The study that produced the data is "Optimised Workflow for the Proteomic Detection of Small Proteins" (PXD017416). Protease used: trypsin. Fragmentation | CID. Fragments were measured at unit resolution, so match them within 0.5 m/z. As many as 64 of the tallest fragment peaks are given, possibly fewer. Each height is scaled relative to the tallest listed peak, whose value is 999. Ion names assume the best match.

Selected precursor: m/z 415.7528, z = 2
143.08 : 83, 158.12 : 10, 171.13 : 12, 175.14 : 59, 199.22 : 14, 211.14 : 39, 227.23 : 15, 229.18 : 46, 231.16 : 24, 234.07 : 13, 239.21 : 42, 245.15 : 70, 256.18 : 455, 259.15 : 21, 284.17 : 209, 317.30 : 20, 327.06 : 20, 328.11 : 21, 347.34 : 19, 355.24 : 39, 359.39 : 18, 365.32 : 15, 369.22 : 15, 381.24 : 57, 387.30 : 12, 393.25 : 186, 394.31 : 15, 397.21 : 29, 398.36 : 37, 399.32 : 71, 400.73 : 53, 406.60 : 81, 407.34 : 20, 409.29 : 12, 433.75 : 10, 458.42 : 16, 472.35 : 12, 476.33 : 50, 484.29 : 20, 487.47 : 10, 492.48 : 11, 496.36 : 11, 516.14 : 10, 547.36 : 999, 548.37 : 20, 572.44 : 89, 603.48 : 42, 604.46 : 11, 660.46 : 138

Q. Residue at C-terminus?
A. K (lysine).

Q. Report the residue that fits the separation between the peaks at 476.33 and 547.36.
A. Difference 71.03, in line with alanine (A) (residue mass 71.04).

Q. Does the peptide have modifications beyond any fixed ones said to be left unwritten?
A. Yes. Present: carbamidomethylation on the N-terminus.

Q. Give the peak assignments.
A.
* 476.33 = y4
* 547.36 = y5 +A
* 660.46 = y6 +I
* 284.17 = b2 +[+57.0215]-LI
* 355.24 = b3 +A
* 143.08 = a1
* 256.18 = a2
* 406.60 = precursor-H2O^2
* 548.37 = y5 isotope

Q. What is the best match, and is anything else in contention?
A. [+57.0215]-LIAELSK (fairly high)

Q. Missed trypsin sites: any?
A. None were missed.